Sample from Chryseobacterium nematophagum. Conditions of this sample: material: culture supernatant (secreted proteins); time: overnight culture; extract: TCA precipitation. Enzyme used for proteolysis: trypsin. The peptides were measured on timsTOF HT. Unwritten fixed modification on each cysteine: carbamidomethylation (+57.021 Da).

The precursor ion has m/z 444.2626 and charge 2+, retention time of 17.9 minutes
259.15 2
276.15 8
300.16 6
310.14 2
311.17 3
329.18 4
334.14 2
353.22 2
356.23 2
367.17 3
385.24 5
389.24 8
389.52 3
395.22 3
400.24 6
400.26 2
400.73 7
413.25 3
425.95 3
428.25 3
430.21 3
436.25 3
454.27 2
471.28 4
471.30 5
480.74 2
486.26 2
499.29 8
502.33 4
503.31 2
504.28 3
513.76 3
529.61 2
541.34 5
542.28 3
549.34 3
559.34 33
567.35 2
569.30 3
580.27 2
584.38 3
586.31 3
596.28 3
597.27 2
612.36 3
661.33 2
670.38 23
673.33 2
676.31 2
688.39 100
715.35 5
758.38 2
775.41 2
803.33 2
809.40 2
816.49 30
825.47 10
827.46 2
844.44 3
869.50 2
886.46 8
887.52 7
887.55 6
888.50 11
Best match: AKEGLIEK
Chance of being right: 0.99
Calculated mass: 886.5124 Da
Explained intensity: 63%
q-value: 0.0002
Species: Chryseobacterium nematophagum
Measured neutral mass: 886.511 Da
Stretches of unproven order: E7-K8
Fragment assignments:
y2: 276.15
y3: 389.24
y4: 502.33
y5: 559.34
y6: 688.39
y7: 816.49
b3: 329.18
b5: 499.29
b6: 612.36
y5-H2O: 541.34
y6-H2O: 670.38
y7-NH3++: 400.24
b3-H2O: 311.17
a5: 471.30
p: 887.52
internal-EGL: 300.16
internal-KEGL: 428.25